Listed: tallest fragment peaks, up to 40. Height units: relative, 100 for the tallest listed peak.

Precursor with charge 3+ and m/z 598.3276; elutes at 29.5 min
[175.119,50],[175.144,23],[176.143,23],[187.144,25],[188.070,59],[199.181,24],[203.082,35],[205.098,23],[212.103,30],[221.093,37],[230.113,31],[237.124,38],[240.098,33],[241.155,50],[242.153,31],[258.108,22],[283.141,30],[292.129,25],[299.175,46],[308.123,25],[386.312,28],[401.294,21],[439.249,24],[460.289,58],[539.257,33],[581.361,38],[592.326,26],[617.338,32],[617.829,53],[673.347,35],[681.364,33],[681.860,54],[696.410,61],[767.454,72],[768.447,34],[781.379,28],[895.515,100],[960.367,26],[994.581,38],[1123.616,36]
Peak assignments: y1+ = 175.119 | y4+ = 460.289 | y5++ = 299.175 | y6+ = 696.410 | y7+ = 767.454 | y8+ = 895.515 | y9+ = 994.581 | y10+ = 1123.616 | b2+ = 230.113 | y8-H2O++ = 439.249 | y11-H2O++ = 617.338 | y11-NH3++ = 617.829 | y12-H2O++ = 681.364 | y12-NH3++ = 681.860 | b2-H2O+ = 212.103 | b3-H2O+ = 283.141 | b7-H2O+ = 781.379 | precursor-H2O+++ = 592.326 | int. QE-H2O = 240.098 | int. QE = 258.108
Sequence: QTALQQEVQAVHAITR
Estimated confidence: 0.99
PTMs: none
Chemical formula: C76H129N25O25
Error: +1.0 ppm
Share of listed intensity explained: 57%
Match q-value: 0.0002
Protein: Membrane-spanning 4-domains subfamily A member 14 (MS4A14, A0A8U0N6J8)

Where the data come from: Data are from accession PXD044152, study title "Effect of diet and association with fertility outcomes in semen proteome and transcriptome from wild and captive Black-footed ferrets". The sample was sourced from Mustela nigripes. Sample conditions: material: semen (pooled by diet group); method: C18 nanoLC 60 min, Orbitrap Exploris 480, data-dependent acquisition. Digestion of the proteins employed trypsin.